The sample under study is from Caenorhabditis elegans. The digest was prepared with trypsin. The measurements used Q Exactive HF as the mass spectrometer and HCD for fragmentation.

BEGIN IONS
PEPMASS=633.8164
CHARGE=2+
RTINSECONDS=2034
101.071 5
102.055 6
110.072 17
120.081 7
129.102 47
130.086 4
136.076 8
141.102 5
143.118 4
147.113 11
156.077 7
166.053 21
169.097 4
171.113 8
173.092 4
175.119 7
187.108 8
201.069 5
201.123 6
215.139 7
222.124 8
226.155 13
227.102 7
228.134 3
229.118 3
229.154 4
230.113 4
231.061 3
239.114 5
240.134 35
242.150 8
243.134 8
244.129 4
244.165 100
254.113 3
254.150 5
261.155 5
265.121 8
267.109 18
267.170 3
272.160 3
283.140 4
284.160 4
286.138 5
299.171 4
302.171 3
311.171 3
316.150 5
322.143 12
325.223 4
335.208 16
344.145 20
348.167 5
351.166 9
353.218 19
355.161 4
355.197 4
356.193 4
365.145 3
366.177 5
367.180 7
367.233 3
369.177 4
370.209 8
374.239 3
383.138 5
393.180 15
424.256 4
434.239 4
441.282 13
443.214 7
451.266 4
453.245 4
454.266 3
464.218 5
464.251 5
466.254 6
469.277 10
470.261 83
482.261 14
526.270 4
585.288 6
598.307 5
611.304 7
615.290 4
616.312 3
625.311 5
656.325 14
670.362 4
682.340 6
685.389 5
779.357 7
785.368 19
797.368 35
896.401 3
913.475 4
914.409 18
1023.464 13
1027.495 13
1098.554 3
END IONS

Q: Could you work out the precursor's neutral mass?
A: In daltons, 1265.618, from (m/z − 1.00728) × 2.

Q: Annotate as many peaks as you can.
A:
147.113,y1
244.165,y2
470.261,y4
585.288,y5
656.325,y6
785.368,y7
914.409,y8
1027.495,y9
240.134,b2
353.218,b3
482.261,b4
611.304,b5
682.340,b6
797.368,b7
1023.464,b9
129.102,y1-H2O
130.086,y1-NH3
226.155,y2-H2O
355.197,y3-H2O
896.401,y8-H2O
222.124,b2-H2O
335.208,b3-H2O
464.251,b4-H2O
779.357,b7-H2O
325.223,a3
454.266,a4
215.139,internal LE-CO
227.102,internal PE
243.134,internal LE
443.214,internal LEEA
101.071,imm Q
102.055,imm E

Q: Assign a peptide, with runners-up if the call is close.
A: {"(-17.03)-QKLEEADPEPK": 0.99}

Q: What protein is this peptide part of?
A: Kettin homolog (ketn-1, V6CLP5), residues 3169 to 3179.

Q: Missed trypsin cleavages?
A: 1 left uncut: after K2.

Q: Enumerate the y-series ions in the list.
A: y1, y2, y4, y5, y6, y7, y8 and y9.

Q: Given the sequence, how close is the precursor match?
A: The m/z calculates to 633.8142, so the error is +3.4 ppm.